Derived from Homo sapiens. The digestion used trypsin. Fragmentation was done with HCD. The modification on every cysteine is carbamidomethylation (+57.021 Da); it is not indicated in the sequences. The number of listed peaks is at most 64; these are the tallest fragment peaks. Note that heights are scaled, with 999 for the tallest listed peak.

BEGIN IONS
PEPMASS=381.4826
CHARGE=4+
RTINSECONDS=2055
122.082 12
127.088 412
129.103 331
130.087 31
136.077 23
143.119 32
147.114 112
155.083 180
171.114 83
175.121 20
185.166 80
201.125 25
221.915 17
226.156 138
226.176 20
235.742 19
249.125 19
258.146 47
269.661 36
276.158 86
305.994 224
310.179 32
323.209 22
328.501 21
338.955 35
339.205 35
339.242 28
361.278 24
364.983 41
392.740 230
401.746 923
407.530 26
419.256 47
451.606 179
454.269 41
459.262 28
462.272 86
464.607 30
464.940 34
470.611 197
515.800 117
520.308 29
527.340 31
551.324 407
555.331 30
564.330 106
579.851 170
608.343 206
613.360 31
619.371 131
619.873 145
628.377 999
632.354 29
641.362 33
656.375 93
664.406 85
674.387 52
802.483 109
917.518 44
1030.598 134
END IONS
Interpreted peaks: y1 147.114, y2 276.158, y6 802.483, y6^2 401.746, y7 917.518, y7^2 459.262, y8 1030.598, y8^2 515.800, y9^2 579.851, y10^2 628.377, y10^3 419.256, y11^3 451.606, y11^4 338.955, y12^3 470.611, b2 171.114, y1-H2O 129.103, y1-NH3 130.087, y2-H2O 258.146, y6-H2O^2 392.740, y10-H2O^2 619.371, y10-NH3^2 619.873, a2 143.119, internal GP-CO 127.088, internal GP 155.083, internal PK 226.156, internal PPK 323.209, internal PKL 339.242, internal PKLD 454.269, internal PPKLD 551.324, internal PPKLDI 664.406, y11^4 13C 339.205
Suggested sequence: IGPPKLDIRKEEK - 99%
Modifications: none
Chemical formula: C68H119N19O20
Calculated monoisotopic mass: 1521.8879 Da